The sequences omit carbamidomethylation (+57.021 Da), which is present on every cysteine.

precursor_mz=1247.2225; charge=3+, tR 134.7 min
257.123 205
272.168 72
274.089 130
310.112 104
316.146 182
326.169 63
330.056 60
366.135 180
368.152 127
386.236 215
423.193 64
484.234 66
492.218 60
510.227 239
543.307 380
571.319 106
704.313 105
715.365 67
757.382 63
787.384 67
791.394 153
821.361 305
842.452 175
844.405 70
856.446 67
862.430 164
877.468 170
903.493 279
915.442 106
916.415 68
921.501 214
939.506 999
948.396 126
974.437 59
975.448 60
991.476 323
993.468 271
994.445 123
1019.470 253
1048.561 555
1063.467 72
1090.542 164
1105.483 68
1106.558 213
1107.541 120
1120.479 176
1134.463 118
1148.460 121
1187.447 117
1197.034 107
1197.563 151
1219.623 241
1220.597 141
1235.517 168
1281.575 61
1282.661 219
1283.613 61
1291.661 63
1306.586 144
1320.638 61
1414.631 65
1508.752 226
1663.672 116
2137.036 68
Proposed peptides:
#1 GHDLSPLASDILTNTSGSM(ox)DEGDDY(ph)LPPTTPAVEK, probability 35%
#2 GHDLSPLASDILTNTS(ph)GSM(ox)DEGDDYLPPTTPAVEK, probability 20%
#3 GHDLSPLASDILTNTSGS(ph)M(ox)DEGDDYLPPTTPAVEK, probability 15%
#4 GHDLSPLASDILTNT(ph)SGSM(ox)DEGDDYLPPTTPAVEK, probability 10%
The peaks do not settle the modification site.
Measured neutral mass: 3738.646 Da
Interpreted peaks, assuming the first:
| m/z | ion |
|---|---|
| 310.112 | b3 |
| 316.146 | int. DLS |
| 423.193 | b4 |
| 484.234 | int. PLASD |
| 492.218 | b5-H2O |
| 510.227 | b5 |
| 543.307 | y5 |
| 791.394 | b8 |
| 842.452 | y8 |
| 921.501 | y9-H2O |
| 939.506 | y9 |
| 975.448 | b10-H2O |
| 993.468 | b10 |
| 1106.558 | b11 |
| 1219.623 | b12 |

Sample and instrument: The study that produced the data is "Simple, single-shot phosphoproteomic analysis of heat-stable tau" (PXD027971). Species listed for the study: Macaca mulatta and Rattus norvegicus. Heat-stable (boiled, high salt, beta-mercaptoethanol) brain lysate; DTT or TCEP reduction, iodoacetamide alkylation, trypsin digestion, C18 desalting; total or TiO2-enriched phosphopeptides; nanoAcquity C18 140 min gradient, Q Exactive Plus, top-20 DDA HCD. Enzyme used for proteolysis: trypsin.